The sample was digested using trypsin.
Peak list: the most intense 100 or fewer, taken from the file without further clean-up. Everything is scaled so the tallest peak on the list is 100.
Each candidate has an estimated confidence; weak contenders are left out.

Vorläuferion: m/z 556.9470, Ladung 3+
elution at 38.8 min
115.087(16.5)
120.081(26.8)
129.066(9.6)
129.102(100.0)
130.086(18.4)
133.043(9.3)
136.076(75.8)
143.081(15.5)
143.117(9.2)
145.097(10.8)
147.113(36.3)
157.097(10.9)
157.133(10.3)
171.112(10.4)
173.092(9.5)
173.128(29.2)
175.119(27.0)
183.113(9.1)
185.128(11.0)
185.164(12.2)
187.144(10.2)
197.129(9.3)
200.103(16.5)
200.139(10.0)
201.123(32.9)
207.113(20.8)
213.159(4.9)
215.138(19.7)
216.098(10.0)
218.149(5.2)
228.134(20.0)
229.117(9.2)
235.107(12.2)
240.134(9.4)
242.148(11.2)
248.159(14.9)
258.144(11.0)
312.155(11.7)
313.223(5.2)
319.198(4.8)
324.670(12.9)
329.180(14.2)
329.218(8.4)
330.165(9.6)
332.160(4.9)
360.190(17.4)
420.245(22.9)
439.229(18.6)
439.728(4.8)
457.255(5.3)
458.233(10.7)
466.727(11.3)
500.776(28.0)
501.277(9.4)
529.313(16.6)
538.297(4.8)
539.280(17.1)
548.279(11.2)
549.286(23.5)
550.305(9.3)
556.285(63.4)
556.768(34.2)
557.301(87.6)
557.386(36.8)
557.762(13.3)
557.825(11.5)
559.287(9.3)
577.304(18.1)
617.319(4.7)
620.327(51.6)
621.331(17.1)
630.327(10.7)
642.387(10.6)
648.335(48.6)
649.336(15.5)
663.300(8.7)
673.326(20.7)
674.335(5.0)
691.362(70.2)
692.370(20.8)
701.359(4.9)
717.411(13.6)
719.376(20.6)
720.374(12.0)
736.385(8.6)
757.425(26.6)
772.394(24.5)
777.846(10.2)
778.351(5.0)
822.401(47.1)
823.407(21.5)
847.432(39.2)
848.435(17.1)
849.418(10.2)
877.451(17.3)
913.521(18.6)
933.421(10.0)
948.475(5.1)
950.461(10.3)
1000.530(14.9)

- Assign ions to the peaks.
    147.113 y_1 +K
  248.159 y_2 +T
  319.198 y_3 +A
  420.245 y_4 +T
  549.286 y_5 +E
  620.327 y_6 +A
  691.362 y_7 +A
  822.401 y_8 +M
  950.461 y_9 +Q
  577.304 b_5
  648.335 b_6 +A
  324.670 b_6 2+
  719.376 b_7 +A
  360.190 b_7 2+
  847.432 b_8 +Q
  129.102 y_1-H2O
  130.086 y_1-NH3
  466.727 y_9-H2O 2+
  559.287 b_5-H2O
  630.327 b_6-H2O
  701.359 b_7-H2O
  332.160 internal PYA
  136.076 Y immonium
  621.331 y_6 isotope
  649.336 b_6 isotope
  692.370 y_7 isotope
  720.374 b_7 isotope
  823.407 y_8 isotope
  848.435 b_8 isotope

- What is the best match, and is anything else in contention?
  KSTPYAAQMAAETATK
Est. probability: 99%

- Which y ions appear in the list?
  y1, y2, y3, y4, y5, y6, y7, y8 and y9.

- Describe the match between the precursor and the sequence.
  m/z (calc) = 556.9469; error = +0.2 ppm.